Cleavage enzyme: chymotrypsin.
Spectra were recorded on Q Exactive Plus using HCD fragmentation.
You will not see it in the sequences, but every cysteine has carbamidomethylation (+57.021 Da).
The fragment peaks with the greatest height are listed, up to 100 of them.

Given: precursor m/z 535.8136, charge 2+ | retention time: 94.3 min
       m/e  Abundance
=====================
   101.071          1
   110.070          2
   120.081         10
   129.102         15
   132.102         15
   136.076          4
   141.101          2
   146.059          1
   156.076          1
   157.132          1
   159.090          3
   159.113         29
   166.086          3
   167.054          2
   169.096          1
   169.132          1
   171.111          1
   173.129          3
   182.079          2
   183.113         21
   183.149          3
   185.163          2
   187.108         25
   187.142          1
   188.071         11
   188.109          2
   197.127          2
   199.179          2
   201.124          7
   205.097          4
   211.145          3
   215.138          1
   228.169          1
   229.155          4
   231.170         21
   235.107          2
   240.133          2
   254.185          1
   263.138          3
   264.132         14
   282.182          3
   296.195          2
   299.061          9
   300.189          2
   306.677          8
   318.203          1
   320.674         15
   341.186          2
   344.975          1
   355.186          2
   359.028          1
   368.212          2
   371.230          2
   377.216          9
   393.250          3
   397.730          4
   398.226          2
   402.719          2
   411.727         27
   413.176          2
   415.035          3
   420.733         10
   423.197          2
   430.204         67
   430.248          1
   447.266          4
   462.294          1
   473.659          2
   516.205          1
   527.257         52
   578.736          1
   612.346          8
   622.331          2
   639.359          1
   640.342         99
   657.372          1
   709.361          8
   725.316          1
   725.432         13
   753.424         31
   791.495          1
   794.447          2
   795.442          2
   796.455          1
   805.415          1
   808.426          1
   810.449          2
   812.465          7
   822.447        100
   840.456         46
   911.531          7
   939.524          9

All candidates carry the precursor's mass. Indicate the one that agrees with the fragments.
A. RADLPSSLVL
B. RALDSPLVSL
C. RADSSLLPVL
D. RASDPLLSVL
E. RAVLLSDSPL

D

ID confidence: 99%
Marked peaks: 132.102: y1 | 159.113: int(SV-CO) | 169.096: int(SV-H2O) | 173.129: int(LS-CO) | 183.113: int(LS-H2O) | 183.149: int(PL-CO) | 187.108: int(SV) | 188.109: int(SV) 13C | 201.124: int(LS) | 211.145: int(PL) | 231.170: y2 | 264.132: b5 2+ | 300.189: y3-H2O | 318.203: y3 | 320.674: b6 2+ | 368.212: b7-H2O 2+ | 377.216: b7 2+ | 411.727: b8-H2O 2+ | 413.176: b4-NH3 | 420.733: b8 2+ | 430.204: b4 | 527.257: b5 | 612.346: a6 | 622.331: b6-H2O | 640.342: b6 | 725.432: a7 | 753.424: b7 | 812.465: a8 | 822.447: b8-H2O | 840.456: b8 | 911.531: a9 | 939.524: b9